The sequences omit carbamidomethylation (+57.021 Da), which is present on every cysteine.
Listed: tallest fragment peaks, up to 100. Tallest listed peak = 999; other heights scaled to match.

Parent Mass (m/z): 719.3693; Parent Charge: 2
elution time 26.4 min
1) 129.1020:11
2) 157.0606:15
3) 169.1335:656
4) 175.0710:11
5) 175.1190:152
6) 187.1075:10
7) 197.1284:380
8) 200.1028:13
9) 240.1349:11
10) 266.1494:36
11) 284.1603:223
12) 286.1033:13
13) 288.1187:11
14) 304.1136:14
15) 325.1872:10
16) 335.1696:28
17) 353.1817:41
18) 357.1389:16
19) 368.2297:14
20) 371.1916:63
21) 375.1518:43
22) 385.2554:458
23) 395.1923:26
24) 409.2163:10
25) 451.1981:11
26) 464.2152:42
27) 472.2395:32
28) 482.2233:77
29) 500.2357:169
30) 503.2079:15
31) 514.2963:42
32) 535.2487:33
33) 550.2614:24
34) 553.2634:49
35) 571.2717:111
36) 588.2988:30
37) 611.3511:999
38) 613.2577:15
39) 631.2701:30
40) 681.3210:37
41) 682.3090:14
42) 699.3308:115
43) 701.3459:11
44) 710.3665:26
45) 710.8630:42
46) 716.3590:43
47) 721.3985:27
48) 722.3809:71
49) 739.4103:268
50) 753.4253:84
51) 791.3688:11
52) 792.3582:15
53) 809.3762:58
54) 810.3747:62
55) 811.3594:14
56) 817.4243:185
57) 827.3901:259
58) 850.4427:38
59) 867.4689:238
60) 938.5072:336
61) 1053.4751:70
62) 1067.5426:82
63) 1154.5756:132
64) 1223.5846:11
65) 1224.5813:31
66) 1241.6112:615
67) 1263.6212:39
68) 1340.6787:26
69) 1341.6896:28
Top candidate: PVSSEAQQPEPLR (near certain)
Theoretical neutral mass: 1436.7260 Da; Precursor error: -1.3 ppm; Intensity explained: 89%; Backbone bonds with an ion: 11 of 12; Source protein: LLGL scribble cell polarity complex component 2 (LLGL2, Q6P1M3); Location: 258-270; Species: Homo sapiens; Stretches of unproven order: P11-L12
What each peak is: 175.1190 [y1] | 385.2554 [y3] | 514.2963 [y4] | 611.3511 [y5] | 739.4103 [y6] | 867.4689 [y7] | 938.5072 [y8] | 1067.5426 [y9] | 1154.5756 [y10] | 1241.6112 [y11] | 1340.6787 [y12] | 197.1284 [b2] | 284.1603 [b3] | 371.1916 [b4] | 500.2357 [b5] | 571.2717 [b6] | 699.3308 [b7] | 827.3901 [b8] | 1053.4751 [b10] | 1263.6212 [b12] | 368.2297 [y3-17] | 721.3985 [y6-18] | 722.3809 [y6-17] | 850.4427 [y7-17] | 1224.5813 [y11-17] | 266.1494 [b3-18] | 353.1817 [b4-18] | 482.2233 [b5-18] | 553.2634 [b6-18] | 681.3210 [b7-18] | 682.3090 [b7-17] | 809.3762 [b8-18] | 169.1335 [a2] | 472.2395 [a5] | 710.3665 [parent-18^2] | 710.8630 [parent-17^2] | 157.0606 [int(SS-18)] | 175.0710 [int(SS)] | 187.1075 [int(VS)] | 200.1028 [int(AQ)] | 286.1033 [int(SSE-18)] | 288.1187 [int(SEA)] | 304.1136 [int(SSE)] | 375.1518 [int(SSEA)] | 1341.6896 [y12 isotope]

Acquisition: Taxon: Homo sapiens. Which fragmentation method? HCD.